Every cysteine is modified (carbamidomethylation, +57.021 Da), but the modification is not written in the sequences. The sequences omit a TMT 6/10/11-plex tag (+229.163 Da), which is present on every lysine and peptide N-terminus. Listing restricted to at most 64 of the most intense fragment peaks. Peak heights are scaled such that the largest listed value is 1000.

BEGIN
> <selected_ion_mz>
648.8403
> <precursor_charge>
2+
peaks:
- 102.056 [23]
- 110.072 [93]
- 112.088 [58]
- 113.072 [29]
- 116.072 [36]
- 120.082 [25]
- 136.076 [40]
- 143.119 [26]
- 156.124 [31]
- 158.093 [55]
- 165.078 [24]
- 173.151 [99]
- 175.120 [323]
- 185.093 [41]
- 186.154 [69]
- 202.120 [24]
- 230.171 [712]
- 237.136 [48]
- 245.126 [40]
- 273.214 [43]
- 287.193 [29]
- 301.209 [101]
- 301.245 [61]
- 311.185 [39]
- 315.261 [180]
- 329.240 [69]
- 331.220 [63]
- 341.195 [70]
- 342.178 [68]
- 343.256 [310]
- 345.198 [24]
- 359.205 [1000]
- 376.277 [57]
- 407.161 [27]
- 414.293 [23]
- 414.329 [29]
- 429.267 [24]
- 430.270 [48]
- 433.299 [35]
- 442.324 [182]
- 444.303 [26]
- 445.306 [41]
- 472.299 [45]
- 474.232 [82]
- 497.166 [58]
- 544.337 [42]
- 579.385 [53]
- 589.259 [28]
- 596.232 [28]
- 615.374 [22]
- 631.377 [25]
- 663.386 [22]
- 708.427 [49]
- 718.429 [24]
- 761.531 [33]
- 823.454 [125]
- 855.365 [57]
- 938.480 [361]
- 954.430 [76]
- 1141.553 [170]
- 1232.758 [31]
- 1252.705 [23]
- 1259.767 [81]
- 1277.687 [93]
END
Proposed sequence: IVHEDDPSR
Probability correct: 99%
PTMs: only the fixed ones
Calculated mass: 1295.6673 Da
Error: -0.9 ppm
Intensity explained: 70%
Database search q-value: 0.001
Neutral mass: 1295.666 Da
Order not fixed by the main ion series: P7-S8
Ions assigned:
y3: 359.205
cleaved tag: 230.171
b6: 938.480
y1: 175.120
b1: 343.256
b2: 442.324
a1: 315.261
b5: 823.454
imm H: 110.072
y4: 474.232
y8: 954.430
y3-H2O: 341.195
y3-NH3: 342.178
imm R-NH3: 112.088
internal-HEDD: 497.166
y7: 855.365
y1-NH3: 158.093
b3: 579.385
b4: 708.427
internal-VH: 237.136
internal-PS: 185.093
y2-NH3: 245.126
a2: 414.329
y5: 589.259
imm E: 102.056

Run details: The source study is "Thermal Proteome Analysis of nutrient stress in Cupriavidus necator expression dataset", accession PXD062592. Sampled organism(s): Cupriavidus necator H16. The study examines how Cupriavidus necator H16 responds to nitrogen limitation, which induces PHA bioplastic production. Cells were grown 48 h in minimal gluconate medium with full or limited ammonium. They were compared by expression proteomics and by TMT-labelled thermal proteome profiling of intact cells across a heat gradient. Conditions of this sample: strain: H16; material: cells. Enzyme: trypsin. The peptides were measured on Q Exactive. Fragments with a clear isotope pattern were recalculated as singly charged ions.